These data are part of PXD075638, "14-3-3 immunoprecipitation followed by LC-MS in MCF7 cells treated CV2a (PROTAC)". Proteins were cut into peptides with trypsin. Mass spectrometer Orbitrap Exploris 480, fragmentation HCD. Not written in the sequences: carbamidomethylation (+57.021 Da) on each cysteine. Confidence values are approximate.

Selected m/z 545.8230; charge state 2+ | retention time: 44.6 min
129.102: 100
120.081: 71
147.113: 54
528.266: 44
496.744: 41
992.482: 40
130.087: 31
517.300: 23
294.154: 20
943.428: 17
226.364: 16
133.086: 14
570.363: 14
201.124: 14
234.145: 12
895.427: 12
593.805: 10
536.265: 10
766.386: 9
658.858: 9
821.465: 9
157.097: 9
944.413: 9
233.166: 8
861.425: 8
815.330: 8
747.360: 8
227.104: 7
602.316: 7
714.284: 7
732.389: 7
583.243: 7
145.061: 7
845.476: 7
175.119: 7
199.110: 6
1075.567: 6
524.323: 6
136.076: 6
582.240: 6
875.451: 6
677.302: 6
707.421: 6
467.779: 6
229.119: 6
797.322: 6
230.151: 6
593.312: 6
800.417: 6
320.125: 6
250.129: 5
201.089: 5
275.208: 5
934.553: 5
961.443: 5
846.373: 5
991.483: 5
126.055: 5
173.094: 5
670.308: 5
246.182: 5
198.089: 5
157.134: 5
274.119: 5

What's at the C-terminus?
Lysine, written K.

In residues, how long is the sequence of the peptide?
It has 9 residues.

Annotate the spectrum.
147.113	y1
246.182	y2
570.363	y5
707.421	y6
821.465	y7
934.553	y8
467.779	y8++
157.097	b1
130.087	y1-NH3
129.102	a1

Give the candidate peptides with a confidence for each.
[Carbamyl]-ILNHPNIVK (prob. 0.90)

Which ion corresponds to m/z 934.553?
The ion observed at m/z 934.553 is y8. It represents the last 8 residues (LNHPNIVK), charge 1+.

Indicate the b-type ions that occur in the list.
b1.

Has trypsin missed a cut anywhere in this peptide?
None.